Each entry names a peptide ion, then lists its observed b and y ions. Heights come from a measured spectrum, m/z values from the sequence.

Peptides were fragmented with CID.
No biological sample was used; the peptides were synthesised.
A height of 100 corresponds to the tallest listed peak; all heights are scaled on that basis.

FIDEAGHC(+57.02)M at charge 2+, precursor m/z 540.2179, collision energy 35
261.160=23% (b2)
310.089=2% (y2)
376.187=9% (b3)
410.142=1% (y7 2+)
447.148=5% (y3)
465.692=15% (b8 2+)
466.684=4% (y8 2+)
504.169=22% (y4)
505.229=13% (b4)
575.206=17% (y5)
576.266=10% (b5)
633.288=2% (b6)
704.249=11% (y6)
770.347=3% (b7)
819.276=100% (y7)
930.377=2% (b8)
932.360=2% (y8)

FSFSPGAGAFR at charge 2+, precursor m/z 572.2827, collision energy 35
175.119=3% (y1)
235.108=12% (b2)
322.187=5% (y2)
338.182=17% (y7 2+)
382.176=9% (b3)
393.224=2% (y3)
450.246=12% (y4)
455.233=14% (y9 2+)
469.208=36% (b4)
498.749=2% (y10 2+)
521.283=3% (y5)
566.261=2% (b5)
578.305=5% (y6)
623.282=2% (b6)
675.357=100% (y7)
694.320=5% (b7)
751.341=2% (b8)
762.389=29% (y8)
822.378=3% (b9)
909.458=16% (y9)
969.446=2% (b10)
996.490=2% (y10)

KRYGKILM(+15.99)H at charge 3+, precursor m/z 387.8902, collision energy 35
156.077=61% (y1)
265.144=28% (y4 2+)
285.203=11% (b2)
303.112=11% (y2)
317.195=61% (b5 2+)
357.702=11% (y6 2+)
373.737=50% (b6 2+)
416.196=44% (y3)
430.279=11% (b7 2+)
439.234=11% (y7 2+)
503.797=100% (b8 2+)
505.288=11% (b4)
517.284=11% (y8 2+)
529.280=39% (y4)
633.383=11% (b5)

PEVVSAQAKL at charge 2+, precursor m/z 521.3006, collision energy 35
227.103=22% (b2)
260.197=10% (y2)
326.171=21% (b3)
331.234=4% (y3)
358.719=2% (y7 2+)
408.253=4% (y8 2+)
425.239=21% (b4)
455.753=11% (b9 2+)
459.293=14% (y4)
472.774=67% (y9 2+)
512.271=100% (b5)
530.330=8% (y5)
583.309=6% (b6)
617.362=32% (y6)
711.367=10% (b7)
716.430=25% (y7)
782.404=16% (b8)
815.499=51% (y8)
910.499=5% (b9)
944.541=5% (y9)

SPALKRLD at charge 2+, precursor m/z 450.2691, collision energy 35
185.092=21% (b2)
247.129=4% (y2)
256.129=38% (b3)
266.166=2% (y4 2+)
322.708=8% (y5 2+)
327.208=9% (b6 2+)
358.227=94% (y6 2+)
369.213=15% (b4)
383.750=30% (b7 2+)
403.230=25% (y3)
406.753=100% (y7 2+)
497.308=2% (b5)
531.325=70% (y4)
644.409=79% (y5)
653.409=4% (b6)
715.446=47% (y6)

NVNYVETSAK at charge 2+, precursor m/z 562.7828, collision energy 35
214.119=16% (b2)
305.182=2% (y3)
328.162=4% (b3)
406.230=5% (y4)
456.227=2% (y8 2+)
491.225=12% (b4)
505.761=6% (y9 2+)
535.272=14% (y5)
590.293=4% (b5)
634.341=19% (y6)
719.336=2% (b6)
797.404=17% (y7)
820.384=1% (b7)
911.447=100% (y8)

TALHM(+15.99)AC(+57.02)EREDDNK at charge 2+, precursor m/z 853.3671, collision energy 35
261.156=39% (y2)
376.183=10% (y3)
423.235=16% (b4)
491.210=13% (y4)
533.217=6% (y8 2+)
570.270=13% (b5)
620.252=16% (y5)
641.308=13% (b6)
642.253=6% (y10 2+)
710.783=26% (y11 2+)
723.293=23% (b12 2+)
767.325=26% (y12 2+)
776.353=48% (y6)
780.314=100% (b13 2+)
801.338=26% (b7)
802.843=6% (y13 2+)
930.381=3% (b8)
1065.427=6% (y8)
1136.464=35% (y9)
1215.525=19% (b10)
1283.499=16% (y10)
1330.551=45% (b11)
1445.578=77% (b12)

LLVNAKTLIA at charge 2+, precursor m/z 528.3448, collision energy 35
203.139=9% (y2)
227.175=22% (b2)
316.223=13% (y3)
326.244=20% (b3)
370.737=3% (b7 2+)
415.261=44% (y8 2+)
417.271=4% (y4)
427.279=18% (b8 2+)
440.287=9% (b4)
471.803=9% (y9 2+)
483.821=100% (b9 2+)
511.324=46% (b5)
545.366=10% (y5)
616.403=6% (y6)
639.419=3% (b6)
730.446=26% (y7)
740.466=6% (b7)
829.514=42% (y8)
853.551=41% (b8)
942.598=1% (y9)
966.635=6% (b9)

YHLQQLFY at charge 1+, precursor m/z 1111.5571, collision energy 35
414.214=7% (b3)
542.272=8% (b4)
570.292=2% (y4)
670.331=16% (b5)
698.351=4% (y5)
783.415=59% (b6)
811.435=4% (y6)
930.483=100% (b7)
948.494=6% (y7)

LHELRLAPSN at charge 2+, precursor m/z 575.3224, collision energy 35
220.093=4% (y2)
251.150=21% (b2)
317.146=48% (y3)
325.193=1% (b5 2+)
329.188=2% (y6 2+)
380.193=12% (b3)
385.730=2% (y7 2+)
388.183=6% (y4)
417.253=5% (b7 2+)
465.780=13% (b8 2+)
493.277=7% (b4)
501.267=6% (y5)
509.296=29% (b9 2+)
518.780=36% (y9 2+)
649.378=6% (b5)
657.368=7% (y6)
762.462=13% (b6)
770.452=20% (y7)
833.499=100% (b7)
899.495=43% (y8)
930.552=2% (b8)
1017.584=6% (b9)